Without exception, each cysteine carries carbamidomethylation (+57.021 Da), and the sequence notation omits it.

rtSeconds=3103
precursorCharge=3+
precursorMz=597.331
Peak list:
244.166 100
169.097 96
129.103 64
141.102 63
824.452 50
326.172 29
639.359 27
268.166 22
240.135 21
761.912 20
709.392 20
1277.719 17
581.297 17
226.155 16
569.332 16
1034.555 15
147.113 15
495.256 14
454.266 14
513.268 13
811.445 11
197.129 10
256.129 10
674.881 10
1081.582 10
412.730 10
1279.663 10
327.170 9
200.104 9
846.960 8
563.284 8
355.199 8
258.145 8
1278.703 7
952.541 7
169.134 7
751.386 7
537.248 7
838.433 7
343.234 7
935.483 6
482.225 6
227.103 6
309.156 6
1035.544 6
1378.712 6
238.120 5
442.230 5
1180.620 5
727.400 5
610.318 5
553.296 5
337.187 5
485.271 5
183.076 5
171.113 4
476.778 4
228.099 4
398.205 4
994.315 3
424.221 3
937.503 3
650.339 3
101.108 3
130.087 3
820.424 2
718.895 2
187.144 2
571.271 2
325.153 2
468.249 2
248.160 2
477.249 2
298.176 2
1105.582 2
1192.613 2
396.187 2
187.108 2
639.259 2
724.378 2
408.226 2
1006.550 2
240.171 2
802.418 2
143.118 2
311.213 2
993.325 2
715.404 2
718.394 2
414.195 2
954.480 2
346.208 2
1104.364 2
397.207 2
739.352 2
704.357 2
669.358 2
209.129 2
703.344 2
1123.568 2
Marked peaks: 147.113 y1 | 244.166 y2 | 343.234 y3 | 569.332 y5 | 727.400 y7 | 824.452 y8 | 412.730 y8++ | 952.541 y9 | 476.778 y9++ | 1081.582 y10 | 1277.719 y12 | 639.359 y12++ | 674.881 y13++ | 718.394 y14++ | 761.912 y15++ | 811.445 y16++ | 846.960 y17++ | 169.097 b2 | 268.166 b3 | 355.199 b4 | 442.230 b5 | 513.268 b6 | 610.318 b7 | 709.392 b8 | 838.433 b9 | 724.378 b15++ | 129.103 y1-H2O | 130.087 y1-NH3 | 226.155 y2-H2O | 454.266 y4-H2O | 337.187 b4-H2O | 424.221 b5-H2O | 495.256 b6-H2O | 820.424 b9-H2O | 141.102 a2 | 240.171 a3 | 485.271 a6 | 143.118 internal AV-CO | 169.134 internal PV-CO | 171.113 internal AV | 187.108 internal VS | 197.129 internal PV | 227.103 internal PE | 238.120 internal SAP-H2O | 240.135 internal EK-H2O | 256.129 internal SAP | 258.145 internal EK | 326.172 internal PVE | 397.207 internal APVE | 482.225 internal PSAPE | 581.297 internal PSAPEV | 101.108 imm(K) | 718.895 y14++ isotope
Putative peptide: PAVSSAPVEKPSAPEVPK, confident, 99%
Molecular formula: C80H132N20O26
Monoisotopic mass: 1788.9622 Da
Explained intensity: 82%
Backbone bonds with an ion: 15 of 17
From protein: RanBP2-type domain-containing protein (npp-7, P91457)
Location: 763-780
Protein's organism: Caenorhabditis elegans
Order taken from the database: S12-A13, P14-E15

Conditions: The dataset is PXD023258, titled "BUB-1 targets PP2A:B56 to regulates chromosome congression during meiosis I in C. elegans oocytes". The sample material stems from Caenorhabditis elegans. Sample conditions: material: embryo extract; genotype: endogenous GFP-tagged BUB-1; treatment: GFP nanobody pull-down. Protease: trypsin. Which instrument? Q Exactive Plus.